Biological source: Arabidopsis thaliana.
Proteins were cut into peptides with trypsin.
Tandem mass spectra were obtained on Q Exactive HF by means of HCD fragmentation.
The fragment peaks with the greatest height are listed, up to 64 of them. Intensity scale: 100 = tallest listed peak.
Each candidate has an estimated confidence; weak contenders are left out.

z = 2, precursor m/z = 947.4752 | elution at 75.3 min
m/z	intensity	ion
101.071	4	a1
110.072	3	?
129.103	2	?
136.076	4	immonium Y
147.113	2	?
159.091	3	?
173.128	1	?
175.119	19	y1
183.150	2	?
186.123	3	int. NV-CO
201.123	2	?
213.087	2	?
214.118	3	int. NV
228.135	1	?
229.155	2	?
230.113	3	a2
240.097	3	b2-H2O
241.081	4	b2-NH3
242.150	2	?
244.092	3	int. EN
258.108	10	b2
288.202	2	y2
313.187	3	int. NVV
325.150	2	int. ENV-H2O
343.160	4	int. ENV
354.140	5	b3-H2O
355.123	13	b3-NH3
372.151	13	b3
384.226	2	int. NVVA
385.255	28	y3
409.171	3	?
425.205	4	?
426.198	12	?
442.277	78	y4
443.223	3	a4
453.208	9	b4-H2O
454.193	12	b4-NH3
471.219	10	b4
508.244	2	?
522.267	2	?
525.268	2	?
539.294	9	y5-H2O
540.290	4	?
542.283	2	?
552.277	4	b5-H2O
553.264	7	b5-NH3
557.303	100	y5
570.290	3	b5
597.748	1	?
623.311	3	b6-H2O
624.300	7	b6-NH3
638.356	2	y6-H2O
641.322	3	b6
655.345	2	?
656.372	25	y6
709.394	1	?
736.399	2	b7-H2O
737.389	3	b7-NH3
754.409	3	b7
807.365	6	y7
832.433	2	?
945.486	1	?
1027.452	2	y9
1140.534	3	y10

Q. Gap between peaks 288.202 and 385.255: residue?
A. Between the peaks lies a gap of 97.053, matching proline (P), for which the residue mass is 97.053.

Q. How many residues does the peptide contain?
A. Residue count: 17.

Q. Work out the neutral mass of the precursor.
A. Evaluating 2 × (m/z − 1.00728) gives 1892.936 Da.

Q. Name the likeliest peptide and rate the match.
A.
- QENVVALLGYC[Trioxidation]VDGPLR (0.90)

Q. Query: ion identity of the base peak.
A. m/z 557.303: y5, the last 5 residues (DGPLR), charge 1+.

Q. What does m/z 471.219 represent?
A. m/z: 471.219 | Ion: b4 | Description: the first 4 residues (QENV), charge 1+